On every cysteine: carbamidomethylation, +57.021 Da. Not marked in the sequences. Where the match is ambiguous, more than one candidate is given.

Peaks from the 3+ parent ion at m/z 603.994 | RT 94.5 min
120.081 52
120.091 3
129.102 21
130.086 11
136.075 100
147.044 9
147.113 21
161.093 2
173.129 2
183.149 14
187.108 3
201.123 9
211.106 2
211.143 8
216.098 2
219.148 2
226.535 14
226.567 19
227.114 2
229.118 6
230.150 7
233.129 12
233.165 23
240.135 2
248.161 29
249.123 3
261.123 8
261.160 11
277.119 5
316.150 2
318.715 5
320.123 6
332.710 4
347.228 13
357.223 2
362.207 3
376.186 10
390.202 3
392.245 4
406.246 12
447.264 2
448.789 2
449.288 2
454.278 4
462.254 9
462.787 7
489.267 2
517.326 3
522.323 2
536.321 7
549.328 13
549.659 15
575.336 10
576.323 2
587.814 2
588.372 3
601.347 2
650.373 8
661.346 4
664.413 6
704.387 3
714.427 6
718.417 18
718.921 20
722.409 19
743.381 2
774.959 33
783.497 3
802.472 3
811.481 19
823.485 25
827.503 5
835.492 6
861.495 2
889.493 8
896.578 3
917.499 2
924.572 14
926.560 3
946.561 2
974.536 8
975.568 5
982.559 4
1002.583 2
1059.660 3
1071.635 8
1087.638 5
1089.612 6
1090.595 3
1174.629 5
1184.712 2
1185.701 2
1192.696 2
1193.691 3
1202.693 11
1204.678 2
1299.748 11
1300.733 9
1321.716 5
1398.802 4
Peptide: LFEVFGDISDVAEKIK
P(correct): 99%
Alternative assignments: none close
Modifications: none | Elemental formula: C84H132N18O26 | Explained intensity: 21% | Source protein: DNA 3'-5' helicase (Ferpe_1733, H9UE43) | Protein positions: 211-226 | Protein's organism: Fervidobacterium pennivorans | Order not shown by the fragments: L1-F2, G6-D7, D10-V11, E13-I15
Ions assigned: {"y1": 147.11, "y4": 517.33, "y5": 588.37, "y7": 802.47, "y8": 889.49, "y9": 1002.58, "y11": 1174.63, "y11++": 587.81, "y12": 1321.72, "y12++": 661.35, "b2": 261.16, "b3": 390.20, "b4": 489.27, "y1-H2O": 129.10, "y1-NH3": 130.09, "a2": 233.17, "a3": 362.21, "immonium F": 120.08}
Likely also present: YPLSRPLFIFIDVTK [z=3] - y2 248.16, b2 261.12, y3 347.23, y4 462.25, y5 575.34, y6 722.41, y7 835.49, y8 982.56, y10 1192.70

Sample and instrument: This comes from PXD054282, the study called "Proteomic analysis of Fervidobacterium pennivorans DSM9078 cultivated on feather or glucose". Organism: Fervidobacterium pennivorans DSM 9078. Recorded for this sample: strain: DSM 9078; genome: CP003260. Digest: trypsin. The experiment used Orbitrap Exploris 480 as its mass spectrometer.